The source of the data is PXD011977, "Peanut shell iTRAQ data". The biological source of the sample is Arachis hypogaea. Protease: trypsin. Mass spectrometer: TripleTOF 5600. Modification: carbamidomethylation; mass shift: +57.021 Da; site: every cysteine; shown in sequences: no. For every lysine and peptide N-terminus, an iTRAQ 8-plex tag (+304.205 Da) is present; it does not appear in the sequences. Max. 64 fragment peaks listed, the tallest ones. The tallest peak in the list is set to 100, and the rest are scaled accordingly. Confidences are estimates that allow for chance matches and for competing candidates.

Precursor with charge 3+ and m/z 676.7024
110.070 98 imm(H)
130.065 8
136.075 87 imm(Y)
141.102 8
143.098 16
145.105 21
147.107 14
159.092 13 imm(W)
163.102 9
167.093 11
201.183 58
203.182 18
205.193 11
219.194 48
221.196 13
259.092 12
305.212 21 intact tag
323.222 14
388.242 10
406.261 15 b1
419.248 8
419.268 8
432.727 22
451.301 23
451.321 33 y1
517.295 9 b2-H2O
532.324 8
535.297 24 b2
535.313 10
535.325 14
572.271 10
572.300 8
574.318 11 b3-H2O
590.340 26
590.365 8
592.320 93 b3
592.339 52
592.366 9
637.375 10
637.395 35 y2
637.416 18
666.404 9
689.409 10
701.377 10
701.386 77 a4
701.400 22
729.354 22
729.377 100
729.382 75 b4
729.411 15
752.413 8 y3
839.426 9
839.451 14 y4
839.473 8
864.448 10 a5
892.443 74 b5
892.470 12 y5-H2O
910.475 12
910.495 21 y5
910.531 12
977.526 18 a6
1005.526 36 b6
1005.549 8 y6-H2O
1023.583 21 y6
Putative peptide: TEGHYIIASDWK
Reliability: 99%
Alternative assignments: n/a
Mods: only the fixed ones
Chemical formula: C79[13C]14H142N22[15N]2O26
Calculated monoisotopic mass: 2027.0937 Da
Intensity explained: 53%
Protein's organism: Arachis hypogaea
Precursor neutral mass: 2027.085 Da